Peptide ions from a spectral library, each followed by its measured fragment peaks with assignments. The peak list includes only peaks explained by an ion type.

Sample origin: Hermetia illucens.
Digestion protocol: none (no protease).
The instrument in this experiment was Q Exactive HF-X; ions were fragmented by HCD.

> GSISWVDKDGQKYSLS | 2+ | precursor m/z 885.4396
136.076; 455 "Imm-Y"
159.091; 438 "Imm-W"
201.124; 539 "y2-H2O"
219.134; 192 "y2"
240.135; 951 "b3-H2O"
246.124; 232 "int(SW-CO)"
258.144; 999 "b3"
274.119; 486 "int(SW)"
327.166; 467 "b4-H2O"
345.177; 563 "b4"
492.279; 207 "int(KYSL)"
513.247; 419 "b5-H2O"
597.324; 282 "y5"
612.312; 153 "b6-H2O"
713.357; 151 "y12^2+"
723.858; 175 "b13-H2O^2+"
724.356; 201 "b13-NH3^2+"
732.854; 214 "b13^2+"
756.879; 190 "y13^2+"
776.375; 183 "b14^2+"
782.399; 187 "y7"
988.474; 202 "b9"
1025.531; 264 "y9"
1140.559; 512 "y10"
1173.547; 278 "b11"
1239.625; 403 "y11"
1301.643; 151 "b12"
1407.680; 167 "y12-H2O"
1425.695; 151 "y12"
1512.732; 181 "y13"
How sure: almost certain, 99%

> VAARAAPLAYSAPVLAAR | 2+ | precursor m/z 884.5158
136.076; 691 "Imm-Y"
169.097; 126 "int(AP)"
169.133; 164 "int(PV-CO)"
171.113; 167 "b2"
175.119; 728 "y1"
197.130; 250 "int(PV)"
229.129; 111 "y2-NH3"
310.213; 108 "int(PVL)"
381.224; 118 "b4-NH3"
398.253; 343 "b4"
452.263; 208 "b5-NH3"
523.303; 200 "b6-NH3"
540.327; 235 "b6"
562.813; 177 "b12-H2O^2+"
609.368; 131 "y6-NH3"
620.347; 133 "b13^2+"
755.441; 125 "y15-NH3^2+"
784.458; 234 "y8"
821.507; 137 "b9"
875.506; 321 "precursor-H2O^2+"
876.009; 463 "precursor-NH3^2+"
947.525; 176 "y9"
1018.566; 219 "y10"
1114.643; 164 "y11-NH3"
1142.638; 447 "b12"
1228.708; 999 "y12"
1299.749; 318 "y13"
1338.751; 142 "b14"
1370.783; 261 "y14"
1451.855; 133 "b15"
1593.911; 269 "b17"
How sure: almost certain, 99%

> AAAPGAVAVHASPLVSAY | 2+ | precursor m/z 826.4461
115.087; 250 "a2"
136.076; 795 "Imm-Y"
143.082; 622 "b2"
182.081; 999 "y1"
214.119; 277 "b3"
226.118; 354 "int(APG)"
240.134; 203 "int(AAP)"
253.119; 367 "y2"
297.155; 166 "int(AAPG)"
310.213; 206 "int(PLV)"
325.186; 166 "int(PGAV)"
340.150; 190 "y3"
396.223; 278 "int(PGAVA)"
397.245; 125 "int(SPLV)"
439.221; 117 "y4"
495.293; 115 "int(PGAVAV)"
845.457; 133 "b10"
916.492; 142 "b11"
1003.534; 311 "b12"
1213.663; 255 "b14"
1312.737; 132 "b15"
How sure: almost certain, 99%